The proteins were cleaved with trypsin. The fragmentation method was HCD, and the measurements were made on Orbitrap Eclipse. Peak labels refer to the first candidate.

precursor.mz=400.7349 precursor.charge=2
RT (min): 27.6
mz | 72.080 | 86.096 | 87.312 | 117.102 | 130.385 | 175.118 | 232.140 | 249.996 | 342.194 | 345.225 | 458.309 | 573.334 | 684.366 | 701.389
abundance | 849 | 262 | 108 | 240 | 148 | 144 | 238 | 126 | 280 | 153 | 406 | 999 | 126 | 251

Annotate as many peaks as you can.
y_1 at 175.12, y_2 at 232.14, y_3 at 345.23, y_4 at 458.31, y_5 at 573.33, y_6 at 701.39, y_6-NH3 at 684.37, y_6-H2O(2+) at 342.19, imm V at 72.08, imm L/I at 86.10

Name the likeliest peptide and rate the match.
VQDLLGR
Est. probability: 0.99
Other contenders: none in contention

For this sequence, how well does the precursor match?
m/z (calc) = 400.7349; error = +0.1 ppm.